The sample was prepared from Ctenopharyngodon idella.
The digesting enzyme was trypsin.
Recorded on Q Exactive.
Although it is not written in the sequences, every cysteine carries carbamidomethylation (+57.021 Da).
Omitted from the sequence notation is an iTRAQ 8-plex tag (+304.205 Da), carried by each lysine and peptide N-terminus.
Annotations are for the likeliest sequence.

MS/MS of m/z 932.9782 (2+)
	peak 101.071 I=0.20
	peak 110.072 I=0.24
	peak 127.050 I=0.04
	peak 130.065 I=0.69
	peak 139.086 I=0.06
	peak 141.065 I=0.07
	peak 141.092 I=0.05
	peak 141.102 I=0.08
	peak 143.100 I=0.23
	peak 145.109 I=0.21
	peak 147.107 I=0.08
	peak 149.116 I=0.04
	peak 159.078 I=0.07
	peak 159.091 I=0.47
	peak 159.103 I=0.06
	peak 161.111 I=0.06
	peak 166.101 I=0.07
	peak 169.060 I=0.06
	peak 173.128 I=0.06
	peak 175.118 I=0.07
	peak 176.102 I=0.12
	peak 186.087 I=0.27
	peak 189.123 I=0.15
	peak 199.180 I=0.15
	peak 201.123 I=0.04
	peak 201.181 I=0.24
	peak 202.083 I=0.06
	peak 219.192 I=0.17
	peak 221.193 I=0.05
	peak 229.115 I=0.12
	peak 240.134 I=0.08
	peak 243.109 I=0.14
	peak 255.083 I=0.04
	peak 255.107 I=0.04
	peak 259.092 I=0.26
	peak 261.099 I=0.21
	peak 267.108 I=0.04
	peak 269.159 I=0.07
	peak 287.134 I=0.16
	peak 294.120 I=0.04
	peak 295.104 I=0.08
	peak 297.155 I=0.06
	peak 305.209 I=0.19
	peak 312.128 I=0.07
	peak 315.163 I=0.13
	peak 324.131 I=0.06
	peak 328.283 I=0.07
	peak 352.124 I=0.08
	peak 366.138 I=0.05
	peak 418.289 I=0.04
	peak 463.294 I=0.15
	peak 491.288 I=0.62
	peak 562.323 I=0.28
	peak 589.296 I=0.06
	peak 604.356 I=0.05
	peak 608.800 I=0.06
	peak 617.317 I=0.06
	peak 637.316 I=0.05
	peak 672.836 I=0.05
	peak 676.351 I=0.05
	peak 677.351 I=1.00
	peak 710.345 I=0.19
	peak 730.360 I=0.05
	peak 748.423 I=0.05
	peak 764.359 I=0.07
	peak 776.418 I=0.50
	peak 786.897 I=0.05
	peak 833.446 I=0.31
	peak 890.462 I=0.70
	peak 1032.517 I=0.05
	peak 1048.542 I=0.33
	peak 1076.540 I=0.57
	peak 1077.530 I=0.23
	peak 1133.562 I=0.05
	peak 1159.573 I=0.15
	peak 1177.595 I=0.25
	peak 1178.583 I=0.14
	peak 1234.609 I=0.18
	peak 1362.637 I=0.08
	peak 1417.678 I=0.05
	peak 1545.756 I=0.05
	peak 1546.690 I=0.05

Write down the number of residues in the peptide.
It has 16 residues.

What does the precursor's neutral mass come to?
With 1.00728 as the proton mass, (m/z − 1.00728) × 2 = 1863.942 Da.

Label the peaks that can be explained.
101.071 [imm(Q)]; 159.091 [imm(W)]; 173.128 [internal SL-CO]; 186.087 [internal GQ]; 189.123 [y2]; 201.123 [internal SL]; 202.083 [internal GGS]; 243.109 [internal GQG]; 287.134 [internal TGQ]; 305.209 [tag ion]; 315.163 [internal GGSL]; 463.294 [a1]; 491.288 [b1]; 562.323 [b2]; 677.351 [b3]; 748.423 [a4]; 776.418 [b4]; 833.446 [b5]; 890.462 [b6]; 1032.517 [y11]; 1048.542 [a7]; 1076.540 [b7]; 1159.573 [b8-H2O]; 1177.595 [b8]; 1234.609 [b9]

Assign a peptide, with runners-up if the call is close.
1. WADVGGWTGQGGSLLG, 99%

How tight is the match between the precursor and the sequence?
By calculation the m/z is 932.9784, which means an error of -0.2 ppm.

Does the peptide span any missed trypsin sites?
No missed sites.